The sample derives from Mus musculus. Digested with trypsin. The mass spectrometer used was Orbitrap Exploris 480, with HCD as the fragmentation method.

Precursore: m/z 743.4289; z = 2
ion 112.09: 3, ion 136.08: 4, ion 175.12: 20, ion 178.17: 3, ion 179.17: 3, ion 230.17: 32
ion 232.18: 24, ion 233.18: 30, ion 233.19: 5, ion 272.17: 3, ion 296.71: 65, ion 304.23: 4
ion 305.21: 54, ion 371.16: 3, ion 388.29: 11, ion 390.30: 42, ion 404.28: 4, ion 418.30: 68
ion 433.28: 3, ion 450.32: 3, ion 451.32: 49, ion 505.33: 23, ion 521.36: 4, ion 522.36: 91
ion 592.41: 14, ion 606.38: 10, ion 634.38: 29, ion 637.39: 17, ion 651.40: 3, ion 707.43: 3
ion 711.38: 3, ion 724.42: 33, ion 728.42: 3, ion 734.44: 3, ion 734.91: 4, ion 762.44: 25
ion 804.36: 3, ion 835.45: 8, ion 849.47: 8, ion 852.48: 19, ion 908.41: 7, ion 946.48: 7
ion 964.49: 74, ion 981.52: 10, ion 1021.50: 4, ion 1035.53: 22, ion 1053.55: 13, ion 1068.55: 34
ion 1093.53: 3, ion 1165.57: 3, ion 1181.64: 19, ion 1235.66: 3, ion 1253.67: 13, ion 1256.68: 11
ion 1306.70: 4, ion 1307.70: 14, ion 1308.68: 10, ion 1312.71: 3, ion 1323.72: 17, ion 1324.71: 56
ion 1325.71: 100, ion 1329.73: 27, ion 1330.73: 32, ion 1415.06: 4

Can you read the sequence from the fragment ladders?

A neutral mass of 1484.843 Da follows from the precursor at m/z 743.4289 with charge 2+.

The y ions, taken from the C-terminus, build up from water plus a proton (19.018):
y1 451.32: +432.30 = K(+304.21)
y2 522.36: +71.04 = A
y3 637.39: +115.03 = D
y4 724.42: +87.03 = S
y5 852.48: +128.06 = Q
y6 981.52: +129.04 = E
y7 1068.55: +87.03 = S
Intact peptide (MH+) less the final y ion: 417.30 = L/I with the terminal +304.21

b ions in order from the N-terminus, measured from a proton (1.007):
b1 418.30: +417.29 = L/I with the terminal +304.21
b2 505.33: +87.03 = S
b3 634.38: +129.05 = E
b4 762.44: +128.06 = Q
b5 849.47: +87.03 = S
b6 964.49: +115.02 = D
b7 1035.53: +71.04 = A
Taking water and the last b ion from MH+ leaves 432.31 = K(+304.21)

The peptide assignment is [TMTpro]-ISEQSDAK[TMTpro], for which the calculated mass is 1484.833 Da. The mass differences alone cannot distinguish L from I.

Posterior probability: 99%
Ions assigned: 305.21 (whole tag); 390.30 (a(1)); 418.30 (b(1)); 451.32 (y(1)); 505.33 (b(2)); 522.36 (y(2)); 606.38 (a(3)); 634.38 (b(3)); 637.39 (y(3)); 724.42 (y(4)); 734.44 (a(4)); 734.91 (precursor-NH3(2+)); 762.44 (b(4)); 835.45 (y(5)-NH3); 849.47 (b(5)); 852.48 (y(5)); 946.48 (b(6)-H2O); 964.49 (b(6)); 981.52 (y(6)); 1035.53 (b(7)); 1068.55 (y(7))